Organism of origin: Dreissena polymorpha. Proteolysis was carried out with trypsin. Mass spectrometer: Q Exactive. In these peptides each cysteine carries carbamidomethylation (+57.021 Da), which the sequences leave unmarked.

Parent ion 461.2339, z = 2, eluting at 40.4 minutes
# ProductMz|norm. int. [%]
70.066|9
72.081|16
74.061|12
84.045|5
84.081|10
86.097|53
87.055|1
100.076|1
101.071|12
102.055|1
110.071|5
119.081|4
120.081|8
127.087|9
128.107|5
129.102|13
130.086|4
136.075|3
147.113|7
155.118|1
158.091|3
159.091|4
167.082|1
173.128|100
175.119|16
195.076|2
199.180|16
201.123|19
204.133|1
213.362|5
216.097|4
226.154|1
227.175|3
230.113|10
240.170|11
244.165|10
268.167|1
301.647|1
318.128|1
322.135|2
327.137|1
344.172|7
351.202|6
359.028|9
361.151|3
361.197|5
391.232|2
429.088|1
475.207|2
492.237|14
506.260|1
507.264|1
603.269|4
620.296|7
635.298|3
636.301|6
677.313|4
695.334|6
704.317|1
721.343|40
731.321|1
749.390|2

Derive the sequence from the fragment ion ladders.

In neutral form, the 2+ precursor at m/z 461.2339 has a mass of 920.453 Da.

Here is the y series, read from the C-terminus and starting from water plus a proton (19.018):
y1 175.119: +156.101 = R
y2 361.197: +186.078 = W
y3 492.237: +131.040 = M
y4 620.296: +128.059 = Q
y5 721.343: +101.047 = T
Going from the last y ion to the whole peptide (MH+): 200.12 = a gap that may be L/I + S, or T + V (this step gives no order)

Sequence with mass gaps: <gap 200.12>TQMWR.

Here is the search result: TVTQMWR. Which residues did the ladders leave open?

TV weighs 200.116, for the gap of 200.12.
Calculated mass 920.454 Da; observed 920.453 Da.

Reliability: firm
Explained peaks: Imm-V 72.081, a(1) 74.061, Imm-Q-NH3 84.045, Imm-Q 101.071, y(1)-NH3 158.091, Imm-W 159.091, a(2) 173.128, y(1) 175.119, b(2) 201.123, int TQ 230.113, int MW 318.128, y(2)-NH3 344.172, int TQM 361.151, y(2) 361.197, y(3)-NH3 475.207, y(3) 492.237, y(4)-NH3 603.269, y(4) 620.296, y(5)-NH3 704.317, y(5) 721.343